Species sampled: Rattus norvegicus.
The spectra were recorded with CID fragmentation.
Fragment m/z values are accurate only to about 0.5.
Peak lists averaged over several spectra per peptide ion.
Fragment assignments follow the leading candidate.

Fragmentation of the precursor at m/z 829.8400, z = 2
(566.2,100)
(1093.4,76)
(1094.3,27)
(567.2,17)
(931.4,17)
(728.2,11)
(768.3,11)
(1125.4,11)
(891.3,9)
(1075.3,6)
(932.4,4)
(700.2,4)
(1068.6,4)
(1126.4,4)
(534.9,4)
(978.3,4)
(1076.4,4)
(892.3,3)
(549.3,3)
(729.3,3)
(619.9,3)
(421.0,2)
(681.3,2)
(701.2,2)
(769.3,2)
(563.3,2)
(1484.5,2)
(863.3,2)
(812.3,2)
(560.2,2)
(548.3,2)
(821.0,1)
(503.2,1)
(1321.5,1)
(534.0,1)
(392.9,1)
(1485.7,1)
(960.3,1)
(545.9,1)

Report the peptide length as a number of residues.
It contains 13 residues.

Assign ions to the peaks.
421.0 b3
534.9 y8++
549.3 y4-NH3
566.2 y4
567.2 y4 isotope
619.9 y10++
681.3 y5
700.2 a6
728.2 b6
729.3 b6 isotope
768.3 y6
769.3 y6 isotope
863.3 a7
891.3 b7
892.3 b7 isotope
931.4 y7
932.4 y7 isotope
960.3 b8-H2O
978.3 b8
1068.6 y8
1075.3 b9-H2O
1093.4 b9
1094.3 b9 isotope
1125.4 y9
1126.4 y9 isotope
1321.5 b11
1484.5 b12
1485.7 b12 isotope

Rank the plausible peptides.
1. C(+39.99)NYLGHYSDPMYR - 99%

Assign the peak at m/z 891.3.
The ion b7 accounts for m/z 891.3: the first 7 residues (CNYLGHY), charge 1+.

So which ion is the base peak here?
It is y4 at m/z 566.2: the last 4 residues (PMYR), charge 1+.

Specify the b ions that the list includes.
b3, b6, b7, b8, b9, b11 and b12.